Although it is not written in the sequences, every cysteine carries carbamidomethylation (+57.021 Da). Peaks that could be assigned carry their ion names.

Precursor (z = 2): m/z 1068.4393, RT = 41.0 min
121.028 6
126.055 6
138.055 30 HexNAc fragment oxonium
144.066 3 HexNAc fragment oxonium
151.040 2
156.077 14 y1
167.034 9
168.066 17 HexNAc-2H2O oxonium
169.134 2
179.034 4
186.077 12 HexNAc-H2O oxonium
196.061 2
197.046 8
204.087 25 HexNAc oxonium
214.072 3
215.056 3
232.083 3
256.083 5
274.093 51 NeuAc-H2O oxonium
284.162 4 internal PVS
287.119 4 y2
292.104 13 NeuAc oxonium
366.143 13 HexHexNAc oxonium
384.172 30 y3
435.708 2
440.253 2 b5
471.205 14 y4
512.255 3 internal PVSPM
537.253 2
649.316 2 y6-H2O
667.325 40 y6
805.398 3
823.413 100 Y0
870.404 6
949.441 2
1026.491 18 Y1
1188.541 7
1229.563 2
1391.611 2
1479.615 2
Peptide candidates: {"GVPVS(O-HexNAc2Hex2NeuAc2)PMH": 0.90}
PTMs: O-linked sugar of composition HexNAc2Hex2NeuAc2 on S5
Elemental formula: C86H138N14O46S
Calculated monoisotopic mass: 2134.8610 Da
Mass error: +1.4 ppm
Intensity explained: 83%
Cleavages seen: 5 of 7
Measured neutral mass: 2134.864 Da
Residues whose order the peaks leave open: G1-V2, P3-V4

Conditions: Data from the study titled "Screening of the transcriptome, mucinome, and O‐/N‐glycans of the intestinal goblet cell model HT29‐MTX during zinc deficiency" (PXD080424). The origin of the sample is Homo sapiens. Enzyme used for proteolysis: trypsin. Acquisition: HCD on Orbitrap Eclipse.